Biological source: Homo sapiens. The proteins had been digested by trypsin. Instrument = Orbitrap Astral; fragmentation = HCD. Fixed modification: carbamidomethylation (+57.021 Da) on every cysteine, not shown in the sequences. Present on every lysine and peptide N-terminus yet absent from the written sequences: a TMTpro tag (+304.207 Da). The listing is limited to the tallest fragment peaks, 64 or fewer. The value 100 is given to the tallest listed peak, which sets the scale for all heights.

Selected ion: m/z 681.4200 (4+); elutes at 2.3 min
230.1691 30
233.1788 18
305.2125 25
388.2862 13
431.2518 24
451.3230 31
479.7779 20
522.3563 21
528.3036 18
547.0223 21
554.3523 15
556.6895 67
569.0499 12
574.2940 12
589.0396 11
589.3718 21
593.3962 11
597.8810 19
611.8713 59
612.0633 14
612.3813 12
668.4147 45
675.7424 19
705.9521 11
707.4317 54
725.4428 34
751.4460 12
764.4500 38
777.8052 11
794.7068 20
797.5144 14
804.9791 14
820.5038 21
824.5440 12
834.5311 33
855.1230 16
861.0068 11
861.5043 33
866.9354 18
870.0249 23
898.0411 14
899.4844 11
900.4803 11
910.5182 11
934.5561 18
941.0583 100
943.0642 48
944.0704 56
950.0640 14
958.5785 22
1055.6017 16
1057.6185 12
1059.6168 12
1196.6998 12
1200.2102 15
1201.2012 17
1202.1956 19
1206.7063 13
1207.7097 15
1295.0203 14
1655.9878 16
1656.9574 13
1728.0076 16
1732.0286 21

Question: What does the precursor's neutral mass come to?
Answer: Using (m/z − 1.00728) × 4, the mass is 2721.651 Da.

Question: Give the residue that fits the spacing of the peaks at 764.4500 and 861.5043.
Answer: The gap comes to 97.0543. The residue that fits is proline (P), residue mass 97.0528.

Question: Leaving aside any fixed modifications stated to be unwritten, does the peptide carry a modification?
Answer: No modifications to list.

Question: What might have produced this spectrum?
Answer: {"SKPVSQKPPPPSEK": "99%"}

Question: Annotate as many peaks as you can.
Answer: y_1 at 451.3230 | y_4 at 764.4500 | y_5 at 861.5043 | y_5²⁺ at 431.2518 | y_6²⁺ at 479.7779 | y_7 at 1055.6017 | y_7²⁺ at 528.3036 | y_12²⁺ at 950.0640 | y_13³⁺ at 777.8052 | b_2 at 824.5440 | b_5²⁺ at 554.3523 | b_7²⁺ at 834.5311 | b_7³⁺ at 556.6895 | b_8³⁺ at 589.0396 | y_12-H2O²⁺ at 941.0583 | cleaved tag at 305.2125 | b_8³⁺ M+1 at 589.3718